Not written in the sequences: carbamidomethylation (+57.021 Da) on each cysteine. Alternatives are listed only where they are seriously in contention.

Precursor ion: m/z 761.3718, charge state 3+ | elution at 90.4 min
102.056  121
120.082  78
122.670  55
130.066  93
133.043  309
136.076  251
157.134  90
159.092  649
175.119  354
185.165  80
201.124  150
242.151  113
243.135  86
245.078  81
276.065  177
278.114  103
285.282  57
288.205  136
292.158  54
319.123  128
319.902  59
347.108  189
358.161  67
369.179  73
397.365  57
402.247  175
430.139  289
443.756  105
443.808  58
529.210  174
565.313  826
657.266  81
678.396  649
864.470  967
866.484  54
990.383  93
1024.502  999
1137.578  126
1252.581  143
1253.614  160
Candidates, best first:
1) CDATVIGALEDICWLYNIR - secure
Elemental formula: C100H156N26O31S2; Theoretical neutral mass: 2281.0871 Da; Mass error: +2.8 ppm; Intensity explained: 82%; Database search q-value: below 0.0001; Precursor neutral mass: 2281.094 Da; Residues whose order the peaks leave open: C1-D2, T4-D11
Assigned peaks: y7 (1024.502), y6 (864.470), y4 (565.313), immonium W (159.092), y5 (678.396), y1 (175.119), a1 (133.043), b4-18 (430.139), immonium Y (136.076), b3 (347.108), b2 (276.065), y3 (402.247), b5-18 (529.210), int TV (201.124), y2 (288.205), y8 (1137.578), immonium E (102.056), int IGA (242.151), int YN (278.114), int LE (243.135), int ED (245.078), int LED (358.161)

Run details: Recorded for this sample: material: cell pellet. The protease here was trypsin. MS used: Q Exactive.